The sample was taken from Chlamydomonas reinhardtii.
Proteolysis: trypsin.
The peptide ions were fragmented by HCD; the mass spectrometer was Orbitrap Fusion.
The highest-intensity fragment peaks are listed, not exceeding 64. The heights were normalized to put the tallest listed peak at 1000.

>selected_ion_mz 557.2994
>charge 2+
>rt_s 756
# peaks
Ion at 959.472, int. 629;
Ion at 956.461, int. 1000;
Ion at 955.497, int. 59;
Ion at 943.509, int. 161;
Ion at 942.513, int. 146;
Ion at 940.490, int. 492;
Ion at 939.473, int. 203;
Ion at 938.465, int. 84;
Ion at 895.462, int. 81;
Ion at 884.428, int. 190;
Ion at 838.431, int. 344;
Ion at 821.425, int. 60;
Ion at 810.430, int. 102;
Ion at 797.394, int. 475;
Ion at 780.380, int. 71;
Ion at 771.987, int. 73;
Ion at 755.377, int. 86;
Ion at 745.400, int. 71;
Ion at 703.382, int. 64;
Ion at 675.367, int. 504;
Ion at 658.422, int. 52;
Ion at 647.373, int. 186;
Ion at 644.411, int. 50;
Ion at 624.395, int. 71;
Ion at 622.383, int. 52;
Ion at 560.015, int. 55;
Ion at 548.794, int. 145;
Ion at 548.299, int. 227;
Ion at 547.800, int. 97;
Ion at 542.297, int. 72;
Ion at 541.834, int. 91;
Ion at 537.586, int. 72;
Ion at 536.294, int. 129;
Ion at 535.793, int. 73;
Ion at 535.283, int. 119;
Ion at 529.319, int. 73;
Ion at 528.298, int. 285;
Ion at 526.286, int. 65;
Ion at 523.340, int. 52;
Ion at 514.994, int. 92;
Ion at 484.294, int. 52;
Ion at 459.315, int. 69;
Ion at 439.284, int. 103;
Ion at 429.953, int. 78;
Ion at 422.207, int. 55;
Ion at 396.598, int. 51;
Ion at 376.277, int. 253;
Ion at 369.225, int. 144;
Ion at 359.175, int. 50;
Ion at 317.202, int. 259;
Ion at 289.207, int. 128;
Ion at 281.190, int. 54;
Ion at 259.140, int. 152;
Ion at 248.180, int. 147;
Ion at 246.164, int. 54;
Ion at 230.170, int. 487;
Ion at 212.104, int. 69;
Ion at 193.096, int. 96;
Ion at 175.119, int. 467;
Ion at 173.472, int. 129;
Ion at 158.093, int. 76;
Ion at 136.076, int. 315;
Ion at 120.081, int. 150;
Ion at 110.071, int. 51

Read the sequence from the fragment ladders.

Precursor: m/z 557.2994; charge: 2+; neutral mass: 1112.584 Da.

b-ion series, N-terminus onward, starting at 1.007 (a proton):
b1 317.202: +316.195 = S with the terminal +229.16
b3 528.298: +211.096 = a gap that could be N + P
b4 675.367: +147.069 = F
b5 838.431: +163.064 = Y
b6 939.473: +101.042 = T
From the last b ion to the whole peptide (MH+ - H2O): 156.11 = R

These steps get as far as [+229.1629]-S<gap 211.096>FYTR, leaving the gaps open.

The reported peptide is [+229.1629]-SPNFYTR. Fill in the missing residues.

- PN: calculated 211.096, observed 211.096
The whole peptide comes to 1112.582 Da, against 1112.584 measured.

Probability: 0.90
Annotation: 120.081 [imm(F)], 136.076 [imm(Y)], 158.093 [y1-NH3], 175.119 [y1], 230.170 [intact tag], 259.140 [y2-NH3], 289.207 [a1], 317.202 [b1], 422.207 [y3-NH3], 528.298 [b3], 647.373 [a4], 675.367 [b4], 797.394 [y6], 810.430 [a5], 838.431 [b5], 939.473 [b6]